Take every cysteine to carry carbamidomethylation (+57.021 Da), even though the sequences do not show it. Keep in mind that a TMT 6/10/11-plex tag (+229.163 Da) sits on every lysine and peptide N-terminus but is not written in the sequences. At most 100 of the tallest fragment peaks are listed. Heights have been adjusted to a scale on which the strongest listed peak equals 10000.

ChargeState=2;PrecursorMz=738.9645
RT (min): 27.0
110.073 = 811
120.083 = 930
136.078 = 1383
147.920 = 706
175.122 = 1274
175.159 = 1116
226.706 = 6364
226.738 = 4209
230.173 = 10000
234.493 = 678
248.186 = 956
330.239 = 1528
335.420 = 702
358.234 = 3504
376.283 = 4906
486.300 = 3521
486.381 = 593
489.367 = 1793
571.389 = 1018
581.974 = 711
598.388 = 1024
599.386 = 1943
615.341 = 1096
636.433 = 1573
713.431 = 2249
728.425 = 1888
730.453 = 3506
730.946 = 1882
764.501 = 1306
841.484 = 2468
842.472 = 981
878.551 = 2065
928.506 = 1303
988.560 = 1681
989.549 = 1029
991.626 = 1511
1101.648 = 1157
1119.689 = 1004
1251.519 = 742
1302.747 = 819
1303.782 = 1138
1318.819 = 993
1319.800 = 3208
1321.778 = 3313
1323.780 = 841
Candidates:
#1 QQLNQFLK, probability 0.99
Precursor mass error: +18.8 ppm
Explained intensity: 58%
Measured neutral mass: 1475.914 Da
Stretches of unproven order: none
Assignments: y1 (376.283) | y2 (489.367) | y3 (636.433) | y4 (764.501) | y5 (878.551) | y6 (991.626) | y7 (1119.689) | b1 (358.234) | b2 (486.300) | b3 (599.386) | b4 (713.431) | b5 (841.484) | b6 (988.560) | b7 (1101.648) | a1 (330.239) | a3 (571.389) | precursor-NH3++ (730.453) | imm(F) (120.083) | tag ion (230.173) | precursor-NH3++ M+1 (730.946) | b6 M+1 (989.549)

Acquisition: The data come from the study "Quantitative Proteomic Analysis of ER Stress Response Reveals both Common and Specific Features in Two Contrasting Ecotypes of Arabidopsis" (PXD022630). Sampled organism(s): Arabidopsis thaliana. Sample details: material: whole seedlings. Digestion: trypsin. These are HCD spectra acquired on Q Exactive.